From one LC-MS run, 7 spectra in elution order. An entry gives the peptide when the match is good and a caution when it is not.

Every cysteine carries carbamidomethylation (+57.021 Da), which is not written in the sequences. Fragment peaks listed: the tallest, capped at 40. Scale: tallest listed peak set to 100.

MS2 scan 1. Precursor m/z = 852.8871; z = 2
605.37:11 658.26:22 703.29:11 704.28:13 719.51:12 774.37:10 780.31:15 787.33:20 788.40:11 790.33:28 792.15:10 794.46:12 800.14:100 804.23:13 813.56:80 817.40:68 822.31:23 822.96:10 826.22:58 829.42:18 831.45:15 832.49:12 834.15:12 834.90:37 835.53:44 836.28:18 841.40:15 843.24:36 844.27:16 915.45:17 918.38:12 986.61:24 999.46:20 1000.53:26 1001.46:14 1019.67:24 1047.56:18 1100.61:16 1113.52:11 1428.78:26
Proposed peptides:
1. QAEEAEEQANTQ(deam)LSR | fair
2. QAEEAEEQAN(deam)TQLSR | speculative
Too few site-determining ions to place the modification firmly.
Peak assignments for the leading candidate: {"y7": 790.33, "b9": 986.61, "b6": 658.26, "b7": 787.33, "y9": 1047.56, "b8": 915.45, "b10": 1100.61, "y8": 918.38, "y6": 719.51, "y5": 605.37, "b7 iso1": 788.40}

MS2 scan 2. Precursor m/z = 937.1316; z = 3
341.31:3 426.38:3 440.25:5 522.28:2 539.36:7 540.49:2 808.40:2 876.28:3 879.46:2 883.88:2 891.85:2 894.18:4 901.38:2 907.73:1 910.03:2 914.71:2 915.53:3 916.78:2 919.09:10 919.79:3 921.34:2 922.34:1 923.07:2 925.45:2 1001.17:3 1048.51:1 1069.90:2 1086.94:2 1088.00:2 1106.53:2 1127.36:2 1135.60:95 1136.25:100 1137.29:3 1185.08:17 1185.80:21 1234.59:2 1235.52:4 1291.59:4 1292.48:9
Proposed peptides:
1. IINVVPGDSGVYSFEVQNPVGKDSCK at M+1 | good
Peak assignments: {"y21 2+": 1135.60, "y22 2+": 1185.08, "b5": 539.36, "b4": 440.25, "b17-H2O 2+": 894.18, "y24 2+": 1291.59, "b3": 341.31, "y18 2+": 1001.17, "y15 2+": 879.46, "y23 2+": 1234.59, "b5 iso1": 540.49}

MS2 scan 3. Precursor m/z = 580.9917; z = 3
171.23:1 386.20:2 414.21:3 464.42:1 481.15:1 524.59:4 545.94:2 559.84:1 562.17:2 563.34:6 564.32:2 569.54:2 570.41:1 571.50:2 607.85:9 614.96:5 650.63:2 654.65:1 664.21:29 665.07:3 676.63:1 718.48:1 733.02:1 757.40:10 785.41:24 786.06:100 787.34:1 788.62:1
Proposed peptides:
1. GIGWIPIGSLDQ(deam)EKVK | fair
Peak assignments: {"y14 2+": 786.06, "y12 2+": 664.21, "y13 2+": 757.40, "y11 2+": 607.85, "y14 3+": 524.59, "b4": 414.21, "y15 3+": 562.17, "a4": 386.20}

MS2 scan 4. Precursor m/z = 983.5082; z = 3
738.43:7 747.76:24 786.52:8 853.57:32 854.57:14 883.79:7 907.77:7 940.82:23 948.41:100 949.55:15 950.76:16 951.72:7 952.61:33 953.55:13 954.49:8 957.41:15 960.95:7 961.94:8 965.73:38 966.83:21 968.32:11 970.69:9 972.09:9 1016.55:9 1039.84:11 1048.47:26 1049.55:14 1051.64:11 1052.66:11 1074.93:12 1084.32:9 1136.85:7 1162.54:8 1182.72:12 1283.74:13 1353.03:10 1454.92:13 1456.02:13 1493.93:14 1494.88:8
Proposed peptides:
1. IKTADQ(deam)DLVVDAGQPLTMVVPYDAYPK | tentative
2. IKTADQDLVVDAGQ(deam)PLTMVVPYDAYPK | speculative
3. IKTADQDLVVDAGQPLTMVVPYDAYPK at M+1 | speculative
Peak assignments for the leading candidate: {"y8": 952.61, "y7": 853.57, "y13 2+": 747.76, "b18-H2O 2+": 940.82, "y7 iso1": 854.57, "y13": 1493.93, "y11": 1283.74, "y8 iso1": 953.55, "y10": 1182.72, "y9": 1051.64, "b20-H2O 2+": 1039.84, "y13 iso1": 1494.88}

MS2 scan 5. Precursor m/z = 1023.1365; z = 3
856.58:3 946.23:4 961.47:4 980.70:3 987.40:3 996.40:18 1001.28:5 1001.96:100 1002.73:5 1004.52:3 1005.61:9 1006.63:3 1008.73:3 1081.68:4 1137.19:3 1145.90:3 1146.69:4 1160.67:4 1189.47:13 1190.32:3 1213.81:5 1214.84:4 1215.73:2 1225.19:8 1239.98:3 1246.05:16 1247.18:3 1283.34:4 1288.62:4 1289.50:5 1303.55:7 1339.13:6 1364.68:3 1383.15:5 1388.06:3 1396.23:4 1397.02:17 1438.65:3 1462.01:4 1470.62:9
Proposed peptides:
1. KM(ox)DADLSQLQTEVEEAVQECRN(deam)AEEK | tentative
2. KM(ox)DADLSQLQTEVEEAVQ(deam)ECRNAEEK | speculative
Too few site-determining ions to place the modification firmly.
Peak assignments for the leading candidate: {"y24 2+ or b24 2+": 1397.02, "y21 2+": 1246.05, "y20 2+": 1189.47, "y25 2+": 1470.62, "y22 2+": 1303.55, "y23 2+": 1339.13, "y16 2+": 961.47}

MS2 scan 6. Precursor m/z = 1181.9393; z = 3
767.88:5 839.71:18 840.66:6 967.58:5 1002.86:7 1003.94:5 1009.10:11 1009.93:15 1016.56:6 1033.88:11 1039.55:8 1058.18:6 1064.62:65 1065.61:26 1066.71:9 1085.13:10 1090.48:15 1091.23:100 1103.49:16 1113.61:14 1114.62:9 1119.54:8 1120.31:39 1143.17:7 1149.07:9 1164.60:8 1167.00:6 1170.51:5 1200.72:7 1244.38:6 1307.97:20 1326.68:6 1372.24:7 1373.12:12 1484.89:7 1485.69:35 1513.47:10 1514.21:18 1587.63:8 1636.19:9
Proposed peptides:
1. VSSPFGPQEQSAYVFIRDAAAEKPGAPGSPLNVR at M+1 | speculative
Peak assignments: {"y11": 1064.62, "y11 iso1": 1065.61, "y25 2+": 1307.97, "y8": 839.71, "y20 2+": 1033.88, "y29 2+": 1513.47, "b10-H2O": 1039.55, "y22 2+": 1164.60, "y26 2+": 1372.24, "y28 2+": 1484.89, "y8 iso1": 840.66, "b22-H2O 2+": 1167.00, "y16 2+": 767.88, "y10": 967.58}

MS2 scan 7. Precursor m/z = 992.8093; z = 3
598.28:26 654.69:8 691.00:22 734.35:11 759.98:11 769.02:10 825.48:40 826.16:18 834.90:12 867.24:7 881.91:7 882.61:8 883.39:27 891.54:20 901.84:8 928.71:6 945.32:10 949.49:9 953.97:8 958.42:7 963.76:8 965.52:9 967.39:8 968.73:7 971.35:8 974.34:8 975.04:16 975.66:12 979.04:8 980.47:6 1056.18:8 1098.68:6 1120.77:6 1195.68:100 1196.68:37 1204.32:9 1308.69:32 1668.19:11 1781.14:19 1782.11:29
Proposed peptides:
1. VTATYNQSPASFLSSILPSQPDYCNSK at M+1 | tentative
Peak assignments: {"y10": 1195.68, "b16-H2O 2+": 825.48, "y10 iso1": 1196.68, "y11": 1308.69, "y7": 883.39, "y10 2+": 598.28, "b13 2+": 691.00, "b17": 1781.14, "b16 2+": 834.90, "b16": 1668.19, "b14 2+": 734.35, "b15-H2O 2+": 769.02, "b19-H2O 2+": 974.34, "y19 2+": 1056.18, "y9": 1098.68, "b11": 1120.77, "y16 2+": 928.71}

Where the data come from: Source organism: Mus musculus. Digest: trypsin. How were the spectra acquired? On LTQ Orbitrap Elite, using CID. Fragment m/z values are accurate only to about 0.5.